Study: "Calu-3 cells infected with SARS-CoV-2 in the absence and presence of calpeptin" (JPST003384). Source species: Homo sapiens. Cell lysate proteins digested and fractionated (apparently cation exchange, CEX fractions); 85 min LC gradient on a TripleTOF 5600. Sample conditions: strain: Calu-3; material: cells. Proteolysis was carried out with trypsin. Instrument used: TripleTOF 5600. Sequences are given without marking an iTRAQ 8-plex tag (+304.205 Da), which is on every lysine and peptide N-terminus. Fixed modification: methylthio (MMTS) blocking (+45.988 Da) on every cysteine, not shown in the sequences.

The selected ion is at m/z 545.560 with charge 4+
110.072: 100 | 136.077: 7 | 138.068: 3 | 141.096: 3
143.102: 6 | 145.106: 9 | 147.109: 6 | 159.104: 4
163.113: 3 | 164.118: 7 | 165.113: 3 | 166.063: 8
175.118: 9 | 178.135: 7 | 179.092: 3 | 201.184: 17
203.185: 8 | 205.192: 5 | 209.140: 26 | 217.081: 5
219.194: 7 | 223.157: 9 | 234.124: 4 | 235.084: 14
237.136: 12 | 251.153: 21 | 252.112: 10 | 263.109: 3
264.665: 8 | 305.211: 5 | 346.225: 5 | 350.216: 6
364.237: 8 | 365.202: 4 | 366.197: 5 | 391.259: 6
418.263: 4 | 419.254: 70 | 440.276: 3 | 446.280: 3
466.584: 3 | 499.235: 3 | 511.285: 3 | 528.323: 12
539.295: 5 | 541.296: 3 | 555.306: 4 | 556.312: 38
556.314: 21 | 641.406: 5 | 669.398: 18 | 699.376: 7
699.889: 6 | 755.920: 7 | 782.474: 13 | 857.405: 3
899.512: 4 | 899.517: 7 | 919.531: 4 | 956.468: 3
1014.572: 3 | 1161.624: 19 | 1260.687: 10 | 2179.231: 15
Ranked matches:
1. NHLLHVFDEYKR	99%
PTMs: only the fixed ones | Share of listed intensity explained: 59% | Backbone bonds with an ion: 9 of 11 | Protein: Annexin A4 (ANXA4, P09525) | Stretches of unproven order: E9-K11
Fragment annotation: 110.072 is imm. H | 136.077 is imm. Y | 175.118 is y1 | 209.140 is internal HV-CO | 237.136 is internal HV | 305.211 is tag ion | 350.216 is internal LHV | 391.259 is a1 | 419.254 is b1 | 466.584 is y8 3+ | 528.323 is a2 | 539.295 is b2-NH3 | 541.296 is precursor-NH3 4+ | 556.314 is b2 | 641.406 is a3 | 669.398 is b3 | 699.376 is y8 2+ | 755.920 is y9 2+ | 782.474 is b4 | 899.517 is y4 | 919.531 is b5 | 1014.572 is y5 | 1161.624 is y6 | 1260.687 is y7 | 2179.231 is precursor